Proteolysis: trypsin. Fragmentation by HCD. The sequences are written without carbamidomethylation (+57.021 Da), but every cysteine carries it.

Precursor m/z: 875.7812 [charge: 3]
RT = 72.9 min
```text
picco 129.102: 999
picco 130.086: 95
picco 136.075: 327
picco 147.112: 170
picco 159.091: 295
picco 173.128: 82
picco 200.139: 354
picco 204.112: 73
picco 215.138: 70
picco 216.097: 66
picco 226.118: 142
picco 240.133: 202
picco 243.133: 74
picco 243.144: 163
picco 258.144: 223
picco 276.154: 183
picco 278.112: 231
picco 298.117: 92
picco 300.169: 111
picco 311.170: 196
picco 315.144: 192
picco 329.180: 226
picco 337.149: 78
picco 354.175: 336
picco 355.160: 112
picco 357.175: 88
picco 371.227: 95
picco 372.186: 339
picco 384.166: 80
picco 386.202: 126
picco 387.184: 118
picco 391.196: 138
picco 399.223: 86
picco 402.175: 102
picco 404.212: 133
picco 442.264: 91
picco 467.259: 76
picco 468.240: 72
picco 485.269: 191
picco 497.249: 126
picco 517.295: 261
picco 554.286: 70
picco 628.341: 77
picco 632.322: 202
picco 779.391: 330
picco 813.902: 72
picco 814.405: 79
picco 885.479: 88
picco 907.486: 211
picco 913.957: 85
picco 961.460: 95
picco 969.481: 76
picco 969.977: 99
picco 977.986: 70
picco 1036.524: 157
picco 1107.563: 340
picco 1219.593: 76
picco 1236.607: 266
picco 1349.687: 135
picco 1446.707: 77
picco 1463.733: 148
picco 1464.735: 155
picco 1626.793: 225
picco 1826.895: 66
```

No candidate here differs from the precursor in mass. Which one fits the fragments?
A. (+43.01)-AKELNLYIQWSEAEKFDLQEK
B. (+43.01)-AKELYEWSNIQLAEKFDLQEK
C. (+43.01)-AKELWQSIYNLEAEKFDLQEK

Select C ((+43.01)-AKELWQSIYNLEAEKFDLQEK). b and y ions matched in the spectrum: 14 for A, 13 for B and 21 for C.

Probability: 0.99
Explained peaks:
129.102 → y1-H2O
1107.563 → y9
372.186 → b3
354.175 → b3-H2O
779.391 → y6
136.075 → immonium Y
159.091 → immonium W
1236.607 → y10
517.295 → y4
278.112 → int YN
329.180 → int QSI
1626.793 → y13
258.144 → y2-H2O
907.486 → y7
632.322 → y5
311.170 → int QSI-H2O
315.144 → int WQ
485.269 → b4
276.154 → y2
147.112 → y1
243.144 → b2
1036.524 → y8
1464.735 → y12 M+1
1463.733 → y12
226.118 → b2-NH3
391.196 → int IYN
1349.687 → y11
404.212 → y3
386.202 → y3-H2O
387.184 → y3-NH3
355.160 → b3-NH3
300.169 → int LW
402.175 → int WQS
969.977 → y16-NH3++ M+1
130.086 → y1-NH3
371.227 → int KEL
357.175 → int NLE
913.957 → y15++
384.166 → int WQS-H2O
814.405 → y13++ M+1
1446.707 → y12-NH3
969.481 → y16-NH3++
467.259 → b4-H2O
243.133 → int EL
468.240 → b4-NH3
813.902 → y13++
215.138 → int EL-CO
977.986 → y16++
554.286 → y9++
1826.895 → y15
216.097 → int QS